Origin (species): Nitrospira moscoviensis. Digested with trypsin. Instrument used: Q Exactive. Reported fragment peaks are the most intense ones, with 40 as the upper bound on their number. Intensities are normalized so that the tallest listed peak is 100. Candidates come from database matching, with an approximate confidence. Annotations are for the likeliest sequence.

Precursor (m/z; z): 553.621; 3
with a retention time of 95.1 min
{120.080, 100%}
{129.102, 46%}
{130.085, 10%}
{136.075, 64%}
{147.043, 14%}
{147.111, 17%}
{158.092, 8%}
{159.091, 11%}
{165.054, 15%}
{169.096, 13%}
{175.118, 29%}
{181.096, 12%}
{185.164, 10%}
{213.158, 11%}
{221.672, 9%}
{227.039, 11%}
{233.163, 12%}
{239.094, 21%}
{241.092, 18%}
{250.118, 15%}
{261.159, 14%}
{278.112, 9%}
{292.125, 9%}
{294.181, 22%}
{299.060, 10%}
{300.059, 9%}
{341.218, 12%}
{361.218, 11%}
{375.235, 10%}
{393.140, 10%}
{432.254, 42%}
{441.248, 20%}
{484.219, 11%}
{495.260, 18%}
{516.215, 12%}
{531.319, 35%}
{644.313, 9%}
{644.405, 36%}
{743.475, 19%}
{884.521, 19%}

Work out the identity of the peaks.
{"120.080": "Imm-F", "136.075": "Imm-Y", "158.092": "y1-17", "175.118": "y1", "185.164": "internal-VL-28", "213.158": "internal-VL", "250.118": "a2", "278.112": "b2", "361.218": "y3", "393.140": "b3", "432.254": "y4", "531.319": "y5", "644.405": "y6", "743.475": "y7"}

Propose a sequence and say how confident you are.
NYDFQTFVLVASVR
Match confidence: 99%